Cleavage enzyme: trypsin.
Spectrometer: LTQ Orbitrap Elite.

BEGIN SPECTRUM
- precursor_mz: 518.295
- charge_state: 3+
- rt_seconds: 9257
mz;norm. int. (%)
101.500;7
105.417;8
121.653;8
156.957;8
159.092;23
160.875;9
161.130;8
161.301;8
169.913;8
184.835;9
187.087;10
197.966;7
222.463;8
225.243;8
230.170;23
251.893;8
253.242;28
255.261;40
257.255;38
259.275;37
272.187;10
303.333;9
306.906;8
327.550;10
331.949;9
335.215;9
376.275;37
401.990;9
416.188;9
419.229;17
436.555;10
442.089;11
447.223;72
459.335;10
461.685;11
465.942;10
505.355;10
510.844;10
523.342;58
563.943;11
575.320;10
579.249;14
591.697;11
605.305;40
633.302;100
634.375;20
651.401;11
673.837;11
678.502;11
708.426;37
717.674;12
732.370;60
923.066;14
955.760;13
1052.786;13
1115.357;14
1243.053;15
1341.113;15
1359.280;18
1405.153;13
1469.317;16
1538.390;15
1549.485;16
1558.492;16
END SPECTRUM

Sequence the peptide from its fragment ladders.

At charge 3+, a precursor m/z of 518.295 gives a neutral mass of 1551.863 Da.

The y series is read from the C-terminus and starts from water plus a proton (19.018):
y1 376.275: +357.257 = K(+229.16)
y2 523.342: +147.067 = F
y3 651.401: +128.059 = Q
y4 708.426: +57.025 = G
From the final y ion to the full peptide (MH+): 844.44 = residues not identified by this step

b ions in order from the N-terminus, measured from a proton (1.007):
b2 447.223: +446.216 = a gap that fits C(+57.02) + G, after taking off the terminal +229.16 (order open)
b3 633.302: +186.079 = W
b4 732.370: +99.068 = V

Across the two ladders, b 732.370 to the complement of y 708.426: 113.08 = L/I

The steps fix <gap 446.216>WVLGQFK(tmt), where a mass stands for residues that they leave open. Read L as L or I.

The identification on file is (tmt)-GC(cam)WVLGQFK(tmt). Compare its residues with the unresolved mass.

446.216: (tmt)-GC(cam), 446.215 by calculation
Calculated mass 1551.864 Da; observed 1551.863 Da.

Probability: 99%
Matched peaks:
y1 +K(tmt)	376.275
y2 +F	523.342
y3 +Q	651.401
y4 +G	708.426
b2 +(tmt)-GC(cam)	447.223
b3 +W	633.302
b4 +V	732.370
y3-NH3	634.375
a2	419.229
a3	605.305
W immonium	159.092
tag ion	230.170